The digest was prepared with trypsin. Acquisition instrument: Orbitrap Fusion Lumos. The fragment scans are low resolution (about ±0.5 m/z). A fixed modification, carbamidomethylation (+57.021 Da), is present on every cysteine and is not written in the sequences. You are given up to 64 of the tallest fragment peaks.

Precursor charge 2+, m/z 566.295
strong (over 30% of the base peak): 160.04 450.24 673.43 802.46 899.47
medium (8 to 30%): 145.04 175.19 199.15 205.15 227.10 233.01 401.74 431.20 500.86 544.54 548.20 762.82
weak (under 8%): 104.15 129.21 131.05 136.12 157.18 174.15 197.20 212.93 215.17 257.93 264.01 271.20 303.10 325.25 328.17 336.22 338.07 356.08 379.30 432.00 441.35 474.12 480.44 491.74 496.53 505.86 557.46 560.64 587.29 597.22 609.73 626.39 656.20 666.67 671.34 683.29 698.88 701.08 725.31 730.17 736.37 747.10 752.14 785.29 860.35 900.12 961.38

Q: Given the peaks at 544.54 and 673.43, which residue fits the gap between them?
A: A residue mass of 129.04, that of glutamate (E), matches the observed gap of 128.89.

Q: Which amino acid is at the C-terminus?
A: That is arginine (R).

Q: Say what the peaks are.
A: 157.18 -> y1-H2O, 175.19 -> y1, 205.15 -> a2, 215.17 -> b2-H2O, 233.01 -> b2, 303.10 -> y2, 401.74 -> y6++, 431.20 -> y3, 450.24 -> y7++, 500.86 -> y8++, 544.54 -> y4, 673.43 -> y5, 683.29 -> b6-H2O, 802.46 -> y6, 899.47 -> y7

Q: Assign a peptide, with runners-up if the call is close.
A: MTPEELQKR [99%]